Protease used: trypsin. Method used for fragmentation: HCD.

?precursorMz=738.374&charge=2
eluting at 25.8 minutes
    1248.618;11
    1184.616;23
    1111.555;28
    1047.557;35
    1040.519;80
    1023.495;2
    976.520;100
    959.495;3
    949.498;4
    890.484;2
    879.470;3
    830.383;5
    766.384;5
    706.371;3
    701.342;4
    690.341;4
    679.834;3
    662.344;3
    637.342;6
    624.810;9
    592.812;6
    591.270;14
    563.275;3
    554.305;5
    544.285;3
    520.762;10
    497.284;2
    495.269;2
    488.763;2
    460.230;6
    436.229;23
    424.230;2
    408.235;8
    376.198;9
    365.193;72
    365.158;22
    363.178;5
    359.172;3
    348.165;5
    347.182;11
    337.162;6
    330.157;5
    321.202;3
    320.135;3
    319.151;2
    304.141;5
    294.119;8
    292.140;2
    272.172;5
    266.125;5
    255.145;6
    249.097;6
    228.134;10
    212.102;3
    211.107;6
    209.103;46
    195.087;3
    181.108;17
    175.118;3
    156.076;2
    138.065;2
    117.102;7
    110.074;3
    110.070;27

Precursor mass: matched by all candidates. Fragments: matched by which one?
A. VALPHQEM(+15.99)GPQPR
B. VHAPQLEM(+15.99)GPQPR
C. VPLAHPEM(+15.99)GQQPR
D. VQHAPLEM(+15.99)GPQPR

Choice D, VQHAPLEM(+15.99)GPQPR.

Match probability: 99%
Annotation: imm. H (110.070), y1 (175.118), internal HA-CO (181.108), internal HA (209.103), b2-NH3 (211.107), b2 (228.134), y2-NH3 (255.145), internal QH (266.125), y2 (272.172), internal QHA (337.162), b3-H2O (347.182), b3-NH3 (348.165), b3 (365.193), a4 (408.235), b4 (436.229), y9-CH4SO^2 (488.763), y4 (497.284), y9^2 (520.762), y5 (554.305), y11-CH4SO^2 (592.812), y11^2 (624.810), y6-CH4SO (637.342), y12-H2O^2 (679.834), y6 (701.342), parent-CH4SO^2 (706.371), y7-CH4SO (766.384), y7 (830.383), y8-CH4SO (879.470), y9-CH4SO (976.520), y9-NH3 (1023.495), y9 (1040.519), y10-CH4SO (1047.557), y10 (1111.555), y11-CH4SO (1184.616), y11 (1248.618)